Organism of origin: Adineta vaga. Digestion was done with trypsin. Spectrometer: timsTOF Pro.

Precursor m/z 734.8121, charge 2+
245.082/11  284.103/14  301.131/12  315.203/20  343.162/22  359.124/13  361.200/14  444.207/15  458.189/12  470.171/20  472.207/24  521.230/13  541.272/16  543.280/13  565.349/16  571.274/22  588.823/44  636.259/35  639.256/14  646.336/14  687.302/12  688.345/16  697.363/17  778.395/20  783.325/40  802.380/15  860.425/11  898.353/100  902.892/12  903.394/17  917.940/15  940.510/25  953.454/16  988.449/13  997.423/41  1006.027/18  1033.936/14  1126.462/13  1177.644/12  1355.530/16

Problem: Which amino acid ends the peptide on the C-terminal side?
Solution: R, that is, arginine.

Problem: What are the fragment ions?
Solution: 361.200 is y(2) +WR; 521.230 is y(3) +C[Carbamidomethyl]; 636.259 is y(4) +D; 783.325 is y(5) +F; 898.353 is y(6) +D; 997.423 is y(7) +V; 1126.462 is y(8) +E; 1355.530 is y(11) +GGD; 343.162 is b(4); 472.207 is b(5) +E; 571.274 is b(6) +V; 444.207 is a(5); 543.280 is a(6)

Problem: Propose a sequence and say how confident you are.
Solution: LGGDEVDFDC[Carbamidomethyl]WR (almost certain, 99%)

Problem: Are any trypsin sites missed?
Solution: Zero missed sites.

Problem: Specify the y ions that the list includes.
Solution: y2, y3, y4, y5, y6, y7, y8 and y11.

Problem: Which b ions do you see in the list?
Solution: b4, b5 and b6.

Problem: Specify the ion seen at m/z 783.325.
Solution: m/z 783.325 = y(5); the last 5 residues (FDCWR), charge 1+.